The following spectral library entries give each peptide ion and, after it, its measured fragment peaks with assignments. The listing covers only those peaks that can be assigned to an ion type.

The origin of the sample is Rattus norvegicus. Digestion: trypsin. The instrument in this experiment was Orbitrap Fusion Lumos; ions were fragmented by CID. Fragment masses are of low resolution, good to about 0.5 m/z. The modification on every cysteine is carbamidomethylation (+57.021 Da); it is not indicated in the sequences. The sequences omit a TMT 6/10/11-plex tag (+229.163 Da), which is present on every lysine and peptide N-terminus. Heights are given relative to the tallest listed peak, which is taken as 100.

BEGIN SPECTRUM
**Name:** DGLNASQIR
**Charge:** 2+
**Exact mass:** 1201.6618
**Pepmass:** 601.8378
# m/z	интенсивность	отнесение
175.19	8	y1
271.20	9	y2-NH3
288.24	3	y2
345.19	49	b1
402.21	8	b2
416.28	4	y3
487.30	12	a3
503.37	8	y4
515.33	22	b3
574.50	20	y5
575.45	6	y5 isotope
592.82	100	precursor-H2O^2
629.29	31	b4
630.19	4	b4 isotope
671.38	7	y6-NH3
688.40	18	y6
700.36	32	b5
769.43	9	b6-H2O
787.39	26	b6
801.44	9	y7
802.38	5	y7 isotope
841.46	4	y8-NH3
858.49	96	y8
859.52	6	y8 isotope
897.42	17	b7-H2O
915.51	67	b7
1000.55	6	a8
1028.54	39	b8
1029.60	5	b8 isotope
END SPECTRUM
Confidence in the match: 0.99

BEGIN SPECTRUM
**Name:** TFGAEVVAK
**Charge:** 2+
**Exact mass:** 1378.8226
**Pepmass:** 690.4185
# m/z	интенсивность	отнесение
331.23	17	b1
376.26	54	y1
377.17	5	y1 isotope
447.26	34	y2
450.37	6	a2
478.25	13	b2
535.36	10	b3
546.37	43	y3
588.41	9	b4-H2O
606.32	19	b4
645.41	24	y4
646.27	8	y4 isotope
681.43	100	precursor-H2O^2
707.38	6	a5
735.40	41	b5
774.47	18	y5
834.45	35	b6
845.53	14	y6
902.62	25	y7
933.54	36	b7
1004.57	33	b8
1049.61	38	y8
END SPECTRUM
Confidence in the match: 0.99

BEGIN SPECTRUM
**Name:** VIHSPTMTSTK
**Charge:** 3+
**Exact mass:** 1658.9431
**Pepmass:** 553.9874
# m/z	интенсивность	отнесение
376.22	14	y1
377.09	2	y1 isotope
423.84	10	b6-H2O^2
432.78	17	b6^2
442.30	3	b2
460.27	3	y2-NH3
477.26	17	y2
478.43	2	y2 isotope
497.92	32	y7^2
532.75	18	y8-NH3^2 or y8-H2O^2
539.93	34	b8-H2O^2
541.24	8	y8^2
548.00	100	precursor-H2O^3
564.34	18	y3
565.40	5	y3 isotope
579.30	8	b3
592.40	5	b9^2
647.37	5	y4-H2O
665.36	18	y4
666.37	25	b4
667.40	4	b4 isotope
796.38	6	y5
797.45	2	y5 isotope
END SPECTRUM
Confidence in the match: 0.99

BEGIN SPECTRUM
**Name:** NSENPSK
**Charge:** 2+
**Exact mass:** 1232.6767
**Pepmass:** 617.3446
# m/z	интенсивность	отнесение
316.22	3	a1
344.21	13	b1
376.25	12	y1
403.21	4	a2
414.25	2	b2-NH3
431.23	9	b2
463.31	6	y2
532.23	4	a3
560.28	84	b3 or y3
608.63	100	precursor-H2O^2
646.30	5	a4
674.33	73	y4 or b4
785.45	3	y5-H2O
803.37	11	y5
840.35	3	b6-H2O
858.43	9	b6
890.45	19	y6
END SPECTRUM
Confidence in the match: 0.98